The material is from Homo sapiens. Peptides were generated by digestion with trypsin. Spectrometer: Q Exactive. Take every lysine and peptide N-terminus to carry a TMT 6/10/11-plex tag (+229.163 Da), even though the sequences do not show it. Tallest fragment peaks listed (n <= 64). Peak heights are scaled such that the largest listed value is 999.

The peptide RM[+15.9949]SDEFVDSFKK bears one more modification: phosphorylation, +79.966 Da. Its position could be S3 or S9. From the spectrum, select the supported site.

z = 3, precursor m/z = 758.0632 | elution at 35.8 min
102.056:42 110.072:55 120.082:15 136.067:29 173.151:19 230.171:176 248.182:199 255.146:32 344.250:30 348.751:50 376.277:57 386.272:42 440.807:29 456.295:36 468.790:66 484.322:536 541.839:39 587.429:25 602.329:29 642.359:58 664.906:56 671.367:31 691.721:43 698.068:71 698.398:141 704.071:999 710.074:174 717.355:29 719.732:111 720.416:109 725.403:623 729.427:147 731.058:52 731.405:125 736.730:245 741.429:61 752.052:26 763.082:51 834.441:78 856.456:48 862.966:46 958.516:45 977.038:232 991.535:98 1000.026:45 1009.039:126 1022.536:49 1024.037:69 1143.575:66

The peptide is RM[+15.9949]S[+79.9663]DEFVDSFKK, with the modification on S3. S3 accounts for y4^2+ at 484.322, y7^2+ at 664.906 and y8^2+ at 729.427, which S9 cannot do.

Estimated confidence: 99%
Annotation:
- 376.277: y1
- 440.807: y3^2+
- 484.322: y4^2+
- 541.839: y5^2+
- 664.906: y7^2+
- 729.427: y8^2+
- 386.272: b1
- 720.416: y8-18^2+
- 602.329: b3-98
- 717.355: b4-98
- 725.403: parent-98^3+
- 736.730: parent-64^3+
- 102.056: imm E
- 120.082: imm F
- 230.171: intact tag